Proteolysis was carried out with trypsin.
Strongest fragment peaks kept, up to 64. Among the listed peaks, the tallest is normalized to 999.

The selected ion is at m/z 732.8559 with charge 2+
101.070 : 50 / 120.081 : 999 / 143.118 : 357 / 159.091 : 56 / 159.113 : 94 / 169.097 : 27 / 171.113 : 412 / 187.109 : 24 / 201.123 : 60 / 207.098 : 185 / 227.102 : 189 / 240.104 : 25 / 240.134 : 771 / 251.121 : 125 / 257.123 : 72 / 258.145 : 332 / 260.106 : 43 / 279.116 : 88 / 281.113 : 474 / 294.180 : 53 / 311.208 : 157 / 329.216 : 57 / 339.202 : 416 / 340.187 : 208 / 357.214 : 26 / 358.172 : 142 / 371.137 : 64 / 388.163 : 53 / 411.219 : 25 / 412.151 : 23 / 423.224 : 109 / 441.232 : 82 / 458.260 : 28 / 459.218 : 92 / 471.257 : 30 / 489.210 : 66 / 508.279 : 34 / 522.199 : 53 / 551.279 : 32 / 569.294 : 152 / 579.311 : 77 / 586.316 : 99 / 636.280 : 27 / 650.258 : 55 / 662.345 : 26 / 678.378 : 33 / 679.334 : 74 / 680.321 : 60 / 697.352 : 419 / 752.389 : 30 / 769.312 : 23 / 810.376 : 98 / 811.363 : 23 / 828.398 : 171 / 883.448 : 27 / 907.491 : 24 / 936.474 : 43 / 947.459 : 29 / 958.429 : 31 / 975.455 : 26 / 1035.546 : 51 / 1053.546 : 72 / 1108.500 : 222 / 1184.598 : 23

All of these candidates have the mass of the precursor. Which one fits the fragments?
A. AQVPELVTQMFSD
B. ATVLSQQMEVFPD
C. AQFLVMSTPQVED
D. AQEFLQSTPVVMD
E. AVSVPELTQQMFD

Option E.

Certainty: 99%
Peak assignments:
ion	m/z
immonium F	120.081
b3-H2O	240.134
y2	281.113
internal PELTQQ	697.352
b4-H2O	339.202
b2	171.113
a2	143.118
b3	258.145
y9	1108.500
internal PEL	340.187
internal PE	227.102
internal PELTQ	569.294
internal TQQ	358.172
internal MF-CO	251.121
internal VS-CO	159.113
internal MF	279.116
internal PELT	441.232
internal QQ	257.123
internal TQQM	489.210
a4	329.216
y5-H2O	650.258
internal QQM	388.163
y4-H2O	522.199
b10-H2O	1035.546
immonium Q	101.070
internal QM	260.106
b7-H2O	678.378
internal LTQQ	471.257
internal VS-H2O	169.097
b4	357.214
b9-H2O	907.491
internal VS	187.109
b11	1184.598
y6	769.312
y3	412.151